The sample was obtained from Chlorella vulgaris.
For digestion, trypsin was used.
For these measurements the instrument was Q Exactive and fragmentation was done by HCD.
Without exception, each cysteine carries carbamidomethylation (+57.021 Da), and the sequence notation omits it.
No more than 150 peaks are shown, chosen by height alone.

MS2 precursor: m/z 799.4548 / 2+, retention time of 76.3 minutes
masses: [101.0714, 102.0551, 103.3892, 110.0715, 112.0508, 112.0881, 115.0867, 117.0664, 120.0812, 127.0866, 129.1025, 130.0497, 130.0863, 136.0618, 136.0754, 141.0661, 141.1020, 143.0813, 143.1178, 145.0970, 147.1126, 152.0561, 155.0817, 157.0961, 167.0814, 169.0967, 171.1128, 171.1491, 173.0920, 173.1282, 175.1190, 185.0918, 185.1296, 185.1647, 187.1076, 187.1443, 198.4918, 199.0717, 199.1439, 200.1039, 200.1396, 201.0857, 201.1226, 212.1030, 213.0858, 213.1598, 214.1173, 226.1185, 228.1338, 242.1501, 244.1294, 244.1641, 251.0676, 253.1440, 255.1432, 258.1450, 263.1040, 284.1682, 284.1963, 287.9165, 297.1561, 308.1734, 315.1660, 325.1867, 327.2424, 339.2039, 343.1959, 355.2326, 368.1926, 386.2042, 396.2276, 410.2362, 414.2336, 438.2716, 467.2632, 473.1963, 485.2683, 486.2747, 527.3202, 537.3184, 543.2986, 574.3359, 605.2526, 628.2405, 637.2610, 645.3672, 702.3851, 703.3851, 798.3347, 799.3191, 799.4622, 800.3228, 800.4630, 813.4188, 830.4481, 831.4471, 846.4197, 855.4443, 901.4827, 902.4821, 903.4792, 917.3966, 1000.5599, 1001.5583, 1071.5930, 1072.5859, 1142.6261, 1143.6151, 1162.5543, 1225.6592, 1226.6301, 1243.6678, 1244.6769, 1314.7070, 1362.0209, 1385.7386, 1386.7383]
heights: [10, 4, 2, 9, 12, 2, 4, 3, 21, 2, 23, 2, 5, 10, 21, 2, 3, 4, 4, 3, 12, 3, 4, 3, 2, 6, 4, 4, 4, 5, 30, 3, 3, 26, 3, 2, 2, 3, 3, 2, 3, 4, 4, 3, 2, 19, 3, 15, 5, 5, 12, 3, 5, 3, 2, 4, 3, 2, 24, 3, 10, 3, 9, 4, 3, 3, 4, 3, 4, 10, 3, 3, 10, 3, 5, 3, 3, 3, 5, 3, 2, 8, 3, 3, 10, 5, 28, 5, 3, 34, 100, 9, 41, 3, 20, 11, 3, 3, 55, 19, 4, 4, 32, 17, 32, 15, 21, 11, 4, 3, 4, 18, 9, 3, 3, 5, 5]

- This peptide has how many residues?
  17 amino acid residues.

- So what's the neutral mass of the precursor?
  Neutral mass = 2 × (m/z − 1.00728) = 1596.895 Da.

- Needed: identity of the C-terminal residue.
  Arginine, written R.

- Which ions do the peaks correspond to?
  175.1190 y1
574.3359 y5
645.3672 y6
702.3851 y7
830.4481 y8
901.4827 y9
1000.5599 y10
1071.5930 y11
1142.6261 y12
1243.6678 y13
1314.7070 y14
1385.7386 y15
213.1598 b2
284.1963 b3
355.2326 b4
527.3202 b6
486.2747 y4-NH3
813.4188 y8-NH3
1225.6592 y13-H2O
1226.6301 y13-NH3
438.2716 b5-H2O
185.1647 a2
115.0867 internal AA-CO
143.0813 internal AA
143.1178 internal VA-CO
145.0970 internal AT-CO
155.0817 internal AT-H2O
171.1128 internal VA
173.0920 internal AT
200.1039 internal AQ
226.1185 internal AAT-H2O
242.1501 internal VAA
244.1294 internal AAT
315.1660 internal AATA
343.1959 internal VAAT
101.0714 immonium Q
112.0881 immonium R-NH3
703.3851 y7 iso1
831.4471 y8 iso1
902.4821 y9 iso1
903.4792 y9 iso2
1001.5583 y10 iso1
1244.6769 y13 iso1
1386.7383 y15 iso1

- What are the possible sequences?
  IVAATAAVAQGAANTLR, 99%

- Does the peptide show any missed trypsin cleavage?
  None were missed.

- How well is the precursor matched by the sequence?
  Calculated m/z: 799.4547; error: +0.2 ppm.

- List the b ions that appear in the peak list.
  b2, b3, b4 and b6.

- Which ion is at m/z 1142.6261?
  m/z 1142.6261 represents y12, namely the last 12 residues (AAVAQGAANTLR), charge 1+.